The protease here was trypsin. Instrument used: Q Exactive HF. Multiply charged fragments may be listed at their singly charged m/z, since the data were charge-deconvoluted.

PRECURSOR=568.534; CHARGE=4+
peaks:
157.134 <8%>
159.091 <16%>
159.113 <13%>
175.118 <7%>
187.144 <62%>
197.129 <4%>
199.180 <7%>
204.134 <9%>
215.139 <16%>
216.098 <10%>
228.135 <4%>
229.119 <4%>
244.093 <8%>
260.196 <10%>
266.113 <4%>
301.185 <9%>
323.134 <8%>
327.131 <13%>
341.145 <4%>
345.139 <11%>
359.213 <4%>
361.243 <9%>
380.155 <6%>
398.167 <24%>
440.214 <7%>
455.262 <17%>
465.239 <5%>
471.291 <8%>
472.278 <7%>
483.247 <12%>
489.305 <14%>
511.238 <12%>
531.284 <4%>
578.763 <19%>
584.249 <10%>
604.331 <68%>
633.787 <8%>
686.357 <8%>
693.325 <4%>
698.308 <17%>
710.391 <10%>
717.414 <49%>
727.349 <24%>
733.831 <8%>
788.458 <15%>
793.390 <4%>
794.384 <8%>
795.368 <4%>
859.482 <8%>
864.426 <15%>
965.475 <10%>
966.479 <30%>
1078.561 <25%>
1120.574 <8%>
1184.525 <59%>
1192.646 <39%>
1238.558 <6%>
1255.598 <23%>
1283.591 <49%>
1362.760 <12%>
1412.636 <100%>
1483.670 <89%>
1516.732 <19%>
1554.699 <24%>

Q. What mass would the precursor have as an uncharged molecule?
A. 2270.107 Da, calculated as (m/z − 1.00728) × 4.

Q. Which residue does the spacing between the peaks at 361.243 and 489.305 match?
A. Gap of 128.062 observed, consistent with residue mass 128.059 for glutamine (Q).

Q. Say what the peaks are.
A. 260.196: y2 +LK, 361.243: y3 +T, 489.305: y4 +Q, 604.331: y5 +D, 717.414: y6 +L, 359.213: y6²⁺, 788.458: y7 +A, 859.482: y8 +A, 795.368: b6, 511.238: b8²⁺ +PE, 1184.525: b9 +Y, 1283.591: b10 +V, 1412.636: b11 +E, 1483.670: b12 +A, 1554.699: b13 +A, 471.291: y4-H2O, 472.278: y4-NH3, 584.249: b9-NH3²⁺, 633.787: b10-NH3²⁺, 698.308: b11-NH3²⁺, 733.831: b12-NH3²⁺, 1255.598: a10, 187.144: TL-CO internal, 197.129: TL-H2O internal, 215.139: TL internal, 216.098: DQ-CO internal, 229.119: VE internal, 244.093: DQ internal, 327.131: DQT-H2O internal, 345.139: DQT internal, 159.091: W immonium

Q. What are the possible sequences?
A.
#1 WNNSHRPEYVEAALDQTLK	0.99

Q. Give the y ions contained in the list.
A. y2, y3, y4, y5, y6, y7 and y8.

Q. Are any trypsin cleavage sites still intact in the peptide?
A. No.

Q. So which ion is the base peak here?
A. The signal at m/z 1412.636 is annotated b11: the first 11 residues (WNNSHRPEYVE), charge 1+.

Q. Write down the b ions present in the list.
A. b6, b8, b9, b10, b11, b12 and b13.